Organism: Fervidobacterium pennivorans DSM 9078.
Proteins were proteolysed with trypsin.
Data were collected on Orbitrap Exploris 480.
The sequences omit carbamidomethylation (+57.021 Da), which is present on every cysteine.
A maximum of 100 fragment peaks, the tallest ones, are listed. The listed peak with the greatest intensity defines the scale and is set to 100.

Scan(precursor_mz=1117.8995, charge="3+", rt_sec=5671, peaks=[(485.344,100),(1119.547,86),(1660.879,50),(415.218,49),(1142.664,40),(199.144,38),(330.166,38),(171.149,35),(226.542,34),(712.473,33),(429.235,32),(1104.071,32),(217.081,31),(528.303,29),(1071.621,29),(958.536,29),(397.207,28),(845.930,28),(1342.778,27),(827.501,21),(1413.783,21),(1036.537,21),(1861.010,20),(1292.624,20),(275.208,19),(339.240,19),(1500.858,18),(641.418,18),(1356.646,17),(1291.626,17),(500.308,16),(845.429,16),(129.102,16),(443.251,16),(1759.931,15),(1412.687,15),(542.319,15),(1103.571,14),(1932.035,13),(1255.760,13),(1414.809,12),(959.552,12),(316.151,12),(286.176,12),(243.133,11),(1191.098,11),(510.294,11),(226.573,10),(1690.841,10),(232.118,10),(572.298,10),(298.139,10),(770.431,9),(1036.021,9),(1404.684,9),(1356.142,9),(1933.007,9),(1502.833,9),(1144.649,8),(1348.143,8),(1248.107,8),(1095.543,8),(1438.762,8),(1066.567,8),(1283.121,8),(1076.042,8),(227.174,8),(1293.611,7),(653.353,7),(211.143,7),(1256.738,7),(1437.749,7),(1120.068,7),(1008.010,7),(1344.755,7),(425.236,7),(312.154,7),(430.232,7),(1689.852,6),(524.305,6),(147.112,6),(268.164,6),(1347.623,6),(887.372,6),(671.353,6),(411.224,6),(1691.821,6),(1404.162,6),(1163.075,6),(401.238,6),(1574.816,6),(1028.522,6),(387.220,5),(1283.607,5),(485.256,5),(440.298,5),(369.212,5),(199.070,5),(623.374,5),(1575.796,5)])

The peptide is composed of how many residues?
33 residues long.

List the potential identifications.
VVSEILESNGSSSMATVCSASLALMDAGVPIKK - 0.99

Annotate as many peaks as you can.
| m/z | ion |
|---|---|
| 129.102 | y1-H2O+ |
| 147.112 | y1+ |
| 171.149 | a2+ |
| 199.070 | SE-H2O internal |
| 199.144 | b2+ |
| 211.143 | PI internal |
| 217.081 | SE internal |
| 227.174 | IL internal |
| 243.133 | EI internal |
| 268.164 | b3-H2O+ |
| 275.208 | y2+ |
| 286.176 | b3+ |
| 298.139 | VSE-H2O internal |
| 312.154 | SEI-H2O internal |
| 316.151 | VSE internal |
| 330.166 | SEI internal |
| 339.240 | PIK internal |
| 397.207 | b4-H2O+ |
| 415.218 | b4+ |
| 429.235 | VSEI internal |
| 443.251 | SEIL internal |
| 485.344 | y4+ |
| 500.308 | a5+ |
| 510.294 | b5-H2O+ |
| 528.303 | b5+ |
| 623.374 | b6-H2O+ |
| 712.473 | y7+ |
| 770.431 | b7+ |
| 827.501 | y8+ |
| 958.536 | y9+ |
| 1028.522 | b10+ |
| 1066.567 | y21-H2O++ |
| 1071.621 | y10+ |
| 1142.664 | y11+ |
| 1191.098 | y24++ |
| 1248.107 | y25++ |
| 1255.760 | y12+ |
| 1283.121 | y26-NH3++ |
| 1291.626 | y26++ |
| 1342.778 | y13+ |
| 1347.623 | y27-NH3++ |
| 1356.142 | y27++ |
| 1356.646 | y27++ isotope |
| 1404.162 | y28-NH3++ |
| 1412.687 | y28++ |
| 1500.858 | y15+ |
| 1660.879 | y16+ |
| 1691.821 | b17+ |
| 1759.931 | y17+ |
| 1861.010 | y18+ |
| 1932.035 | y19+ |

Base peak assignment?
Ion: y4+. m/z: 485.344. Corresponds to the last 4 residues (PIKK), charge 1+.